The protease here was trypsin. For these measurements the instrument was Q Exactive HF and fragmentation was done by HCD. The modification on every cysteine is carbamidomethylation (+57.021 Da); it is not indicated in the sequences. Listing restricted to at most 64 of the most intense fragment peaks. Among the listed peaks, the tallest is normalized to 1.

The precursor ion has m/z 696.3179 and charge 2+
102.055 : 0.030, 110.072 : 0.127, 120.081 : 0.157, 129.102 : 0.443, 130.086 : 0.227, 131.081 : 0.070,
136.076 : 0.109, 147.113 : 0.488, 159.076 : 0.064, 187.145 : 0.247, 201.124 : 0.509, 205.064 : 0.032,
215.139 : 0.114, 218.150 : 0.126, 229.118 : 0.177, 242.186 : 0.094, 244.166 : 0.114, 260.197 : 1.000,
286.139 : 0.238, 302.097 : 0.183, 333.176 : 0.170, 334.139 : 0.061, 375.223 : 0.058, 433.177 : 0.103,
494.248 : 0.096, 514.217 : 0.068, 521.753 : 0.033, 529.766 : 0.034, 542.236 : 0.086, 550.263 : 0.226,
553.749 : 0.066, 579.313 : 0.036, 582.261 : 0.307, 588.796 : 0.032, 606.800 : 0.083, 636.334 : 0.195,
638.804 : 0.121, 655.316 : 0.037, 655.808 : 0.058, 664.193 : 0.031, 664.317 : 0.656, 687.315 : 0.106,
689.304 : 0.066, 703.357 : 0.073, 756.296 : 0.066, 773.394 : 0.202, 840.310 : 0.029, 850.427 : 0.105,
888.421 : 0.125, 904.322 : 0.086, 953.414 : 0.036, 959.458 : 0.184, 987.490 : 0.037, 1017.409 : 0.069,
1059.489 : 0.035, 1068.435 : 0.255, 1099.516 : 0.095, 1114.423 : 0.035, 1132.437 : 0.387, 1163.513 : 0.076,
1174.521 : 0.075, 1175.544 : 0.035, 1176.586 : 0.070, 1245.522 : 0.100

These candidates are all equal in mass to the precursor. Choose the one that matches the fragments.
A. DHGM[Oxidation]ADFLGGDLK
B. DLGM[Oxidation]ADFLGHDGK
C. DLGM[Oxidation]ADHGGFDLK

Final answer: C, DLGM[Oxidation]ADHGGFDLK. The b and y ions that match come to 7 for A, 12 for B and 19 for C.

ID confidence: 99%
Assignments: immonium H (110.072) | immonium F (120.081) | y1-H2O+ (129.102) | y1-NH3+ (130.086) | y1+ (147.113) | a2+ (201.124) | GM[Oxidation] internal (205.064) | b2+ (229.118) | y2-H2O+ (242.186) | y2+ (260.197) | b3+ (286.139) | y3+ (375.223) | b4+ (433.177) | y10-CH4SO++ (521.753) | y11-CH4SO++ (550.263) | y10++ (553.749) | y5+ (579.313) | y11++ (582.261) | y12-CH4SO++ (606.800) | y6+ (636.334) | y12++ (638.804) | prec-CH4SO++ (664.317) | prec-H2O++ (687.315) | b7+ (756.296) | y7+ (773.394) | y8+ (888.421) | b10-CH4SO+ (953.414) | y9+ (959.458) | b10+ (1017.409) | b11-CH4SO+ (1068.435) | y11-CH4SO+ (1099.516) | b11-H2O+ (1114.423) | b11+ (1132.437) | y11+ (1163.513) | b12+ (1245.522)